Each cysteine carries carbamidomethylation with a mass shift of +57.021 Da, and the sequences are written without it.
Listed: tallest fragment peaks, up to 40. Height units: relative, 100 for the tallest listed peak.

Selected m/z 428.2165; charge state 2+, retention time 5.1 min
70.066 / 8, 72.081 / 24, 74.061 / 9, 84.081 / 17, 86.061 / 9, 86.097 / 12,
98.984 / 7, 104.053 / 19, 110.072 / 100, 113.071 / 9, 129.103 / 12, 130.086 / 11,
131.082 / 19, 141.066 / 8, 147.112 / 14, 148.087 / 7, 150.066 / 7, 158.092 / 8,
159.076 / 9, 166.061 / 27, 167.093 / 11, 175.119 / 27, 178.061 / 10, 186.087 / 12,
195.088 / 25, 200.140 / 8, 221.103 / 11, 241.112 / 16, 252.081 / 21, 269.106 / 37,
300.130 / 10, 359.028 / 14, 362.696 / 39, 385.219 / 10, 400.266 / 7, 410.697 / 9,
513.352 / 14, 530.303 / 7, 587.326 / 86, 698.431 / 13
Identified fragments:
- 175.119: y1
- 530.303: y4
- 587.326: y5
- 362.696: y6^2
- 269.106: b2
- 158.092: y1-NH3
- 385.219: y3-NH3
- 241.112: a2
- 167.093: internal-HG-CO
- 186.087: internal-GQ
- 195.088: internal-HG
- 300.130: internal-GQN
- 86.097: imm. L/I
- 104.053: imm. M
- 110.072: imm. H
Likeliest peptide: MHGQNIR, 99%
PTMs: none; Elemental formula: C34H58N14O10S; Theoretical neutral mass: 854.4181 Da; Mass error: +0.4 ppm; Bonds covered: 4 of 6; Source protein: Small ribosomal subunit protein uS10 (rpsJ, A0A1I7NCV4); Location: 1-7; Residues the ladder does not order: Q4-I6

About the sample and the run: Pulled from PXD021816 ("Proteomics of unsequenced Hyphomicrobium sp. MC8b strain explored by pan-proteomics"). Organism(s): Hyphomicrobium sp. MC8b. Recorded for this sample: strain: MC8b; material: cells; medium: mineral minimal medium; time: exponential phase; genome: PRJEB40967. The digesting enzyme was trypsin. Tandem mass spectra were obtained on Q Exactive HF.